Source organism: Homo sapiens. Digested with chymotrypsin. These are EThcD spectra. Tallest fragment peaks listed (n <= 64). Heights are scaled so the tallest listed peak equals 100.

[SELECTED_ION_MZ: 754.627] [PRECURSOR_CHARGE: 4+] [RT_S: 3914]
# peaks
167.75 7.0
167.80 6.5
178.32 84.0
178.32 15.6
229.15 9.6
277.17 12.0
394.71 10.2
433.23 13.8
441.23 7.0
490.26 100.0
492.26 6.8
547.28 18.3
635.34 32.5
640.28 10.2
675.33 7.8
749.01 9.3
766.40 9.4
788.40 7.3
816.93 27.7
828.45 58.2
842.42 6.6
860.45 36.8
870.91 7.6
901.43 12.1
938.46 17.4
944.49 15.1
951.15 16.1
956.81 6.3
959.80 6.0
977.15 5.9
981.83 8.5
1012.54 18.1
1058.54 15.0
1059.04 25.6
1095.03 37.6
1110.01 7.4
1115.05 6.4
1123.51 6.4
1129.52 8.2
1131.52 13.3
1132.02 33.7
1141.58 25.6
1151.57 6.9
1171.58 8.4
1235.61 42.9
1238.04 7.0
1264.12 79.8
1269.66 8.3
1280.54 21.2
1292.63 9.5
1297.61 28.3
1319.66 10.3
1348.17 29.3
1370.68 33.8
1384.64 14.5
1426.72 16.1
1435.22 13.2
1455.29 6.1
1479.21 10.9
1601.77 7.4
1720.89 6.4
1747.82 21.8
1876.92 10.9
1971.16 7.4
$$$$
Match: MQRGQPLSPEKYVTSAPMPEPQAPGRY [very strong]
Chemical formula: C132H207N37O40S2 | Matched intensity: 70% | Cleavages seen: 21 of 26 | Organism: Homo sapiens
Peak identities: {"394.71": "y7 2+", "433.23": "c3", "490.26": "c4", "492.26": "y4", "547.28": "z5", "635.34": "c11 2+", "675.33": "z6", "766.40": "c13 2+", "788.40": "y7", "816.93": "c14 2+", "828.45": "c7", "860.45": "c15 2+", "901.43": "z8", "938.46": "z17 2+", "944.49": "c17 2+", "951.15": "c26 3+", "956.81": "z26 3+", "1012.54": "c9", "1058.54": "c19 2+", "1059.04": "c19 2+ 13C", "1095.03": "z20 2+", "1129.52": "z10", "1141.58": "c10", "1151.57": "z21 2+", "1171.58": "c21 2+", "1235.61": "c22 2+", "1264.12": "z23 2+", "1269.66": "c11", "1292.63": "z24 2+", "1297.61": "z12", "1319.66": "c24 2+", "1348.17": "c25 2+", "1370.68": "z25 2+", "1384.64": "z13", "1747.82": "z16", "1876.92": "z17+H"}